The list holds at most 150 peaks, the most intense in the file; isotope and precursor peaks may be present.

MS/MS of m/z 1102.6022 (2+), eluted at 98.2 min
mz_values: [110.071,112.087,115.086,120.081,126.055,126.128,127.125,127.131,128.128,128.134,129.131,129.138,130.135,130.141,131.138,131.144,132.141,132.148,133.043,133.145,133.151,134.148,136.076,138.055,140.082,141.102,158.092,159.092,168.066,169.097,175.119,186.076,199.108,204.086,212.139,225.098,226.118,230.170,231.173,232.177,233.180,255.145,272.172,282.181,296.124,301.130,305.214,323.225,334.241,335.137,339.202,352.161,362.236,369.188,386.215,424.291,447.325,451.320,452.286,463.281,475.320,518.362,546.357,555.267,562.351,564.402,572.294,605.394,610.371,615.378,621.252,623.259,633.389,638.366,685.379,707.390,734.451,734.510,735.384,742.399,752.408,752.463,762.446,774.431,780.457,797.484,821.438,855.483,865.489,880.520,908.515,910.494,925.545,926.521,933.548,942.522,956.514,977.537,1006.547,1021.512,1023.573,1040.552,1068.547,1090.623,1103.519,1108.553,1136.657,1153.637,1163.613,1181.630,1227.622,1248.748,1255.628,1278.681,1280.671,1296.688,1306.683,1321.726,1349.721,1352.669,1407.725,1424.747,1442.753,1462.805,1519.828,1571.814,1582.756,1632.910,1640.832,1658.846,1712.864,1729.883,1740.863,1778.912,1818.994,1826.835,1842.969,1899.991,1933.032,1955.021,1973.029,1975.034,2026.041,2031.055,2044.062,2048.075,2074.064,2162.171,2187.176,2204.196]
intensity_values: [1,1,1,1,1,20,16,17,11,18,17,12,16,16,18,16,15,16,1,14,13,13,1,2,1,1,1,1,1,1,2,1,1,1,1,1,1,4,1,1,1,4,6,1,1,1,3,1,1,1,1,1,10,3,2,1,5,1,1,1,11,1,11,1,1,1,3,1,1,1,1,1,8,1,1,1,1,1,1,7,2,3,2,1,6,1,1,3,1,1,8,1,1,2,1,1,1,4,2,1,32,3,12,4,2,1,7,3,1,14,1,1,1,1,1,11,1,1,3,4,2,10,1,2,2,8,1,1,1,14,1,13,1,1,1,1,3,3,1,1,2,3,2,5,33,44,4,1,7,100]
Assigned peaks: 175.119 = y1+ +R; 272.172 = y2+ +P; 386.215 = y3+ +N; 572.294 = y4+ +W; 685.379 = y5+ +L; 742.399 = y6+ +G; 855.483 = y7+ +L; 926.521 = y8+ +A; 1023.573 = y9+ +P; 1136.657 = y10+ +L; 1296.688 = y11+ +C[Carbamidomethyl]; 1424.747 = y12+ +Q; 1571.814 = y13+ +F; 1658.846 = y14+ +S; 1729.883 = y15+ +A; 1842.969 = y16+ +I; 362.236 = b1+ +[TMTpro]-G; 475.320 = b2+ +I; 546.357 = b3+ +A; 633.389 = b4+ +S; 780.457 = b5+ +F; 908.515 = b6+ +Q; 1068.547 = b7+ +C[Carbamidomethyl]; 1181.630 = b8+ +L; 1278.681 = b9+ +P; 1349.721 = b10+ +A; 1462.805 = b11+ +L; 1519.828 = b12+ +G; 1632.910 = b13+ +L; 1818.994 = b14+ +W; 1933.032 = b15+ +N; 158.092 = y1-NH3+; 255.145 = y2-NH3+; 369.188 = y3-NH3+; 555.267 = y4-NH3+; 1006.547 = y9-NH3+; 1407.725 = y12-NH3+; 1640.832 = y14-H2O+; 1712.864 = y15-NH3+; 615.378 = b4-H2O+; 762.446 = b5-H2O+; 1163.613 = b8-H2O+; 334.241 = a1+; 447.325 = a2+; 518.362 = a3+; 605.394 = a4+; 752.463 = a5+; 880.520 = a6+; 1040.552 = a7+; 1153.637 = a8+; 1321.726 = a10+; 2204.196 = precursor+; 141.102 = int PA-CO; 169.097 = int PA; 282.181 = int LPA; 301.130 = int WN; 339.202 = int PALG; 452.286 = int PALGL; 638.366 = int PALGLW; 112.087 = R-NH3 immonium; 120.081 = F immonium; 133.043 = C(cam) immonium; 159.092 = W immonium; 305.214 = cleaved tag; 126.128 = reporter; 127.125 = reporter; 127.131 = reporter; 128.128 = reporter; 128.134 = reporter; 129.131 = reporter; 129.138 = reporter; 130.135 = reporter; 130.141 = reporter; 131.138 = reporter; 131.144 = reporter; 132.141 = reporter; 132.148 = reporter; 133.145 = reporter; 133.151 = reporter; 134.148 = reporter
Proposed peptides:
1) [TMTpro]-GIASFQC[Carbamidomethyl]LPALGLWNPR, probability 99%
Modifications: a TMTpro tag on the N-terminus and carbamidomethylation on C7; Elemental formula: C95[13C]7H159N25[15N]2O25S; Calculated mass: 2203.1897 Da; Precursor mass error: +0.1 ppm; Bond coverage: 16 of 16; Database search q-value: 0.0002; Order not fixed by the main ion series: none

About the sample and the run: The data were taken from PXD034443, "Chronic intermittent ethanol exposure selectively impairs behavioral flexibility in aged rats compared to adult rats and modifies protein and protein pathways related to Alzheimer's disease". Source species: Rattus norvegicus. The protein sample was treated with trypsin for digestion. The peptides were measured on Q Exactive HF.